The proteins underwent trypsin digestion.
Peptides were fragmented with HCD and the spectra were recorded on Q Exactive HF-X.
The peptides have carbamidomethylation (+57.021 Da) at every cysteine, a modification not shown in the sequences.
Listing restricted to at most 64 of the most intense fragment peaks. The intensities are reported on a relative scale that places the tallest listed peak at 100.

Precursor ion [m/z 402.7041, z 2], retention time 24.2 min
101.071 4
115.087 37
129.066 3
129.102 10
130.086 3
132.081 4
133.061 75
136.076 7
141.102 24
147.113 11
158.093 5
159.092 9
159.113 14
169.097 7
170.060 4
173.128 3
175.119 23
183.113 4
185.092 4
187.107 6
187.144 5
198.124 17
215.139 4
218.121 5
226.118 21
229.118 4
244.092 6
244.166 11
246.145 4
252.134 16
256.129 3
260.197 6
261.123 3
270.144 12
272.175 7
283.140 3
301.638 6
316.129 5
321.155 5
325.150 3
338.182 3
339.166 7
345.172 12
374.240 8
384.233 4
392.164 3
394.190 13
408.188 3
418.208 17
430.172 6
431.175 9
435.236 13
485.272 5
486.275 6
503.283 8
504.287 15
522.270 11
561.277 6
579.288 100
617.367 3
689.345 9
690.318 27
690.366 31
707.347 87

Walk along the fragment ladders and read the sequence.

The precursor, m/z 402.7041 with charge state 2+, has neutral mass 803.394 Da.

Beginning at water plus a proton (19.018), read the y ions from the C-terminus:
y1 175.119: +156.101 = R
y2 338.182: +163.063 = Y
y3 435.236: +97.054 = P
y4 522.270: +87.034 = S
y5 579.288: +57.018 = G
y6 707.347: +128.059 = Q
From the last y ion to the whole peptide (MH+): 97.05 = P

Stepping through the b ions from the N-terminus, beginning from a proton (1.007):
b2 226.118: +225.111 = a gap consistent with P + Q
b3 283.140: +57.022 = G

So the match is PQGSPYR, and its mass works out to 803.393 Da.

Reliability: confident, 99%
Assigned peaks: y5 (579.288), y6 (707.347), y6-NH3 (690.318), y1 (175.119), b2 (226.118), y3-NH3 (418.208), a2 (198.124), y3 (435.236), prec-NH3++ (394.190), y6-H2O++ (345.172), y4 (522.270), immonium Y (136.076), y5-H2O (561.277), y1-NH3 (158.093), y2-NH3 (321.155), int SP (185.092), immonium Q (101.071), int PY (261.123), b3 (283.140), y2 (338.182)